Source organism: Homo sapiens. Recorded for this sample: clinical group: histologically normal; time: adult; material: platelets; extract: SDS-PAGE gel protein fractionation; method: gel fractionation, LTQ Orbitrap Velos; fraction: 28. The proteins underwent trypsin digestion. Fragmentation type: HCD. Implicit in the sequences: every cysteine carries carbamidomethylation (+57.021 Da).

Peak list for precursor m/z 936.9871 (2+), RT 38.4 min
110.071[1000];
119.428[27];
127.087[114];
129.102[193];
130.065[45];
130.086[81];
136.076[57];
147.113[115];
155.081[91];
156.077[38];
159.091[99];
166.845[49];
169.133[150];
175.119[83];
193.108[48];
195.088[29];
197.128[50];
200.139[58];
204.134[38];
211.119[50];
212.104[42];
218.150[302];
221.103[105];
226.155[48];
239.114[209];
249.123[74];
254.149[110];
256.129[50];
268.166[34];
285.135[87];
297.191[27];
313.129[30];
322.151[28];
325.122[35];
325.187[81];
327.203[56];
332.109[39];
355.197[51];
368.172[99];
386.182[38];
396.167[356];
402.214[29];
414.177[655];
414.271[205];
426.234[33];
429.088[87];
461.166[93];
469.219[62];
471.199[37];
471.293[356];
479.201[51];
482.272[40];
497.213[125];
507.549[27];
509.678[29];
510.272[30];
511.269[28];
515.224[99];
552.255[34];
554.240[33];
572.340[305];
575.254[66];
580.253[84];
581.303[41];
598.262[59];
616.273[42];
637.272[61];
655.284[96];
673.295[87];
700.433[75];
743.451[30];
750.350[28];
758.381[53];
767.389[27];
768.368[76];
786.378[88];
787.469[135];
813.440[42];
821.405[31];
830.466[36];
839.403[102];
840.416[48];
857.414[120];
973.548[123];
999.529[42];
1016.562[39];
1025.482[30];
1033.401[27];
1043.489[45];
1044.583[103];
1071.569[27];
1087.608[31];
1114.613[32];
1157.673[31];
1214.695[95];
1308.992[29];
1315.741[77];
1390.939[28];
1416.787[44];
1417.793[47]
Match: EFHTTGLAWSK(+43.01)TGPVAK - very high, 99%
Protein match: Adenylyl cyclase-associated protein 1 (CAP1, Q01518) | Residues: 199-215 | Organism: Homo sapiens | Observed mass: 1871.960 Da | Order not fixed by the main ion series: E1-H3, S10-K11, P14-V15
Annotation: immonium H = 110.071, internal GP-CO = 127.087, y1-H2O = 129.102, y1-NH3 = 130.086, y1 = 147.113, internal GP = 155.081, immonium W = 159.091, internal PV-CO = 169.133, internal PV = 197.128, y2-H2O = 200.139, internal HT-CO = 211.119, y2 = 218.150, internal HT-H2O = 221.103, internal HT = 239.114, a2 = 249.123, internal GPV = 254.149, internal TGP = 256.129, internal PVA = 268.166, internal FH = 285.135, internal GPVA = 325.187, internal TGPV = 355.197, a3 = 386.182, b3-H2O = 396.167, b3 = 414.177, y4 = 414.271, y5 = 471.293, b4-H2O = 497.213, b4 = 515.224, y6 = 572.340, b5-H2O = 598.262, b5 = 616.273, b6-H2O = 655.284, b6 = 673.295, a7 = 758.381, b7-H2O = 768.368, b7 = 786.378, y8-NH3 = 813.440, y8 = 830.466, b8-H2O = 839.403, b8 = 857.414, y9-NH3 = 999.529, b9-H2O = 1025.482, b9 = 1043.489